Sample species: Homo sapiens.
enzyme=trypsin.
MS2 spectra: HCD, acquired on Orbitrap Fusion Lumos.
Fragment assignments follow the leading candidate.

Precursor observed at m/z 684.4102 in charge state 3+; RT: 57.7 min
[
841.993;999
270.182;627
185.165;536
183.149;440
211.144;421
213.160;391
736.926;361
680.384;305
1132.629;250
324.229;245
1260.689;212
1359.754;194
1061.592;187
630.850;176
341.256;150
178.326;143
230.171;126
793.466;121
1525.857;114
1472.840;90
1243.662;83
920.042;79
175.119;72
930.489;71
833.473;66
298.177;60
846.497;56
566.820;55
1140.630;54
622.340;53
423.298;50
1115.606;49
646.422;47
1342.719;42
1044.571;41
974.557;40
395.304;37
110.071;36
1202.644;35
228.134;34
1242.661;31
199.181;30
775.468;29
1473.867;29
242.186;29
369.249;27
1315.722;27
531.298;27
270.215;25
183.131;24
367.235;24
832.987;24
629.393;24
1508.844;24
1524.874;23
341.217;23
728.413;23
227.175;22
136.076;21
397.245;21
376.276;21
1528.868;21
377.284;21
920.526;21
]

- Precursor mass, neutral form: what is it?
  Result 2050.209 Da; calc: (m/z − 1.00728) × 3.

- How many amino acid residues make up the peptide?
  Residue count: 17.

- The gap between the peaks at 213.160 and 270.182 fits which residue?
  The step is 57.022; glycine (G) has residue mass 57.021 and matches it.

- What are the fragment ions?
  175.12,y1
646.42,y3
775.47,y4
846.50,y5
974.56,y6
1061.59,y7
531.30,y7++
1132.63,y8
566.82,y8++
1260.69,y9
630.85,y9++
1359.75,y10
680.38,y10++
1472.84,y11
736.93,y11++
793.47,y12++
841.99,y13++
920.04,y15++
213.16,b2
270.18,b3
369.25,b4
629.39,y3-NH3
1044.57,y7-NH3
1115.61,y8-NH3
1242.66,y9-H2O
1243.66,y9-NH3
622.34,y9-NH3++
1342.72,y10-NH3
728.41,y11-NH3++
832.99,y13-H2O++
833.47,y13-NH3++
185.17,a2
242.19,a3
341.26,a4
183.15,internal PI-CO
199.18,internal II-CO
211.14,internal PI
227.18,internal II
228.13,internal VQ
324.23,internal PII
341.22,internal IVQ
367.24,internal LGVP
423.30,internal VPII
230.17,intact tag

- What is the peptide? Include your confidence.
  - VLGVPIIVQASQAEK[TMT6plex]NR - 0.99

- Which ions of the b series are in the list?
  b2, b3 and b4.

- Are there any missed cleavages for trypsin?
  1 (after K15).

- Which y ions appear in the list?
  y1, y3, y4, y5, y6, y7, y8, y9, y10, y11, y12, y13 and y15.